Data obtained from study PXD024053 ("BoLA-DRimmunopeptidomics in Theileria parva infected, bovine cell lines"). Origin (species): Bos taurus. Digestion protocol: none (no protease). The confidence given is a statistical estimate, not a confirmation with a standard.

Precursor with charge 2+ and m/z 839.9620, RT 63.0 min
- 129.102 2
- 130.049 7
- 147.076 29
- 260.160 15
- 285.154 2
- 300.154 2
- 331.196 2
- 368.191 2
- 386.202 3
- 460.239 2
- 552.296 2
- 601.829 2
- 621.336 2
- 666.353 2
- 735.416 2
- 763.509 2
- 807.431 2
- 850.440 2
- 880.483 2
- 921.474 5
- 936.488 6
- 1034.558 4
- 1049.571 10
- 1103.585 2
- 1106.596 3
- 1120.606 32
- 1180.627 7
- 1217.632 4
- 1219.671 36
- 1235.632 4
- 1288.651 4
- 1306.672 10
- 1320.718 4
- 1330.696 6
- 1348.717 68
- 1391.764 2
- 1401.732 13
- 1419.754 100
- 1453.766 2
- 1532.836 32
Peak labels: 130.049 y1-NH3, 147.076 y1, 260.160 y2, 285.154 b3, 300.154 AVE internal, 331.196 y3, 368.191 b4-H2O, 386.202 b4, 460.239 y4, 552.296 b11-NH3^2+, 601.829 b12-NH3^2+, 666.353 b13-NH3^2+, 880.483 y8, 936.488 b9, 1049.571 b10, 1103.585 b11-NH3, 1120.606 b11, 1180.627 y11, 1219.671 b12, 1320.718 a13, 1330.696 b13-H2O, 1348.717 b13, 1391.764 a14, 1401.732 b14-H2O, 1419.754 b14, 1532.836 b15
First choice: IGNTLNSVHLAVEAIQ
Conf.: 99%
Monoisotopic mass: 1677.9050 Da; Explained intensity: 89%; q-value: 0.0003; Species: Bos taurus; Observed mass: 1677.909 Da